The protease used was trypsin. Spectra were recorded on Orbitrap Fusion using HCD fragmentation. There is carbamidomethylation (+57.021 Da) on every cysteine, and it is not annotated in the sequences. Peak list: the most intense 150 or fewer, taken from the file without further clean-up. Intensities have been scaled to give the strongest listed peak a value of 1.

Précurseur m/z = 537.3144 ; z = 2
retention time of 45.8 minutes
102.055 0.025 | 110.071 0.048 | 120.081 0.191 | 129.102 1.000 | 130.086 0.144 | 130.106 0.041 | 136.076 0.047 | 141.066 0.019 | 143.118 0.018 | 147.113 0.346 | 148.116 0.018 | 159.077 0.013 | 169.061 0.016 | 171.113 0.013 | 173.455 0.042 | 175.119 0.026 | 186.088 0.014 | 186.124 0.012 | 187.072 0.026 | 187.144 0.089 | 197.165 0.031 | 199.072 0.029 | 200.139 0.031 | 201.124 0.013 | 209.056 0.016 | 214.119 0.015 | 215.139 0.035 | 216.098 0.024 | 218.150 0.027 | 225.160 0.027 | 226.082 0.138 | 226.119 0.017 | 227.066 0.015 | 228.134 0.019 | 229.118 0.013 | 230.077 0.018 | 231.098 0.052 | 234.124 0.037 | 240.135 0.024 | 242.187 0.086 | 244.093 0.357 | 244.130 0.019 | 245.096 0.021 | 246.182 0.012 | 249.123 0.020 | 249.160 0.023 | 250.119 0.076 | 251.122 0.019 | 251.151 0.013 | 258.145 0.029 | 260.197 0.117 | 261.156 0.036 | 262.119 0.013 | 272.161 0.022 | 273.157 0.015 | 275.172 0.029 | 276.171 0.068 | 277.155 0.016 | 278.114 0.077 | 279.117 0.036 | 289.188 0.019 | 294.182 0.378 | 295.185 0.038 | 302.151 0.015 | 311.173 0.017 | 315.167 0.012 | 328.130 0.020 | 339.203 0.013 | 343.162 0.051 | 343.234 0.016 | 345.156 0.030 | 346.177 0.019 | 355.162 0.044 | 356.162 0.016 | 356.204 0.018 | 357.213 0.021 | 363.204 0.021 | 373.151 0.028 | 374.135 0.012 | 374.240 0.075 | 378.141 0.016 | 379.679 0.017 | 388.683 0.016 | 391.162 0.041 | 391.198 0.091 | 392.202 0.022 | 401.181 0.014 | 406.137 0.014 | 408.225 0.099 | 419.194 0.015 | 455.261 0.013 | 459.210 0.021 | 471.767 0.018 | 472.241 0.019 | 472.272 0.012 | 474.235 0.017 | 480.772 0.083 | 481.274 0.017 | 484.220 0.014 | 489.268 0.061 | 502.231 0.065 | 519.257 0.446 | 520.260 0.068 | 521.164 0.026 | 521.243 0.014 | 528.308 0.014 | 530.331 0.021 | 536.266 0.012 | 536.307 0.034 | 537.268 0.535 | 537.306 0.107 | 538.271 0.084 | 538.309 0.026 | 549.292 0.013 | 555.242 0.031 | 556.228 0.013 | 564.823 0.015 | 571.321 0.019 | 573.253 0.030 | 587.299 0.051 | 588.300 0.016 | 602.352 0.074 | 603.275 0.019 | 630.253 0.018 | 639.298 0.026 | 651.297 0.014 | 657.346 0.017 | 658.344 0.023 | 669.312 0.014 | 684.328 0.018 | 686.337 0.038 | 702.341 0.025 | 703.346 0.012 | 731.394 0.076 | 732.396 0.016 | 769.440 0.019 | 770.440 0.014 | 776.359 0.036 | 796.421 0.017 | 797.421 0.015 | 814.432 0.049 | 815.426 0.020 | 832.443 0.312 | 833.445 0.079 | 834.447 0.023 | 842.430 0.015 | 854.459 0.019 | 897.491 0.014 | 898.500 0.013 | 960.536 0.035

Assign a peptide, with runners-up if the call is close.
IKTEIDNIK, confident, 99%

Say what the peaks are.
147.113	y1
260.197	y2
374.240	y3
489.268	y4
602.352	y5
731.394	y6
832.443	y7
960.536	y8
480.772	y8++
242.187	b2
343.234	b3
814.432	b7
129.102	y1-H2O
130.086	y1-NH3
357.213	y3-NH3
472.241	y4-NH3
471.767	y8-H2O++
225.160	b2-NH3
796.421	b7-H2O
455.261	b8-H2O++
528.308	parent-H2O++
343.162	int(IDN)
459.210	int(TEID)
102.055	imm. E
130.106	y1-H2O iso1
148.116	y1 iso1
472.272	y8-H2O++ iso1
481.274	y8++ iso1
732.396	y6 iso1
797.421	b7-H2O iso1
833.445	y7 iso1
834.447	y7 iso2

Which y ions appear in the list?
y1, y2, y3, y4, y5, y6, y7 and y8.

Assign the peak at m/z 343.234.
That peak, m/z 343.234, is b3: the first 3 residues (IKT), charge 1+.

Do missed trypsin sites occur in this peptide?
1 skipped, after K2.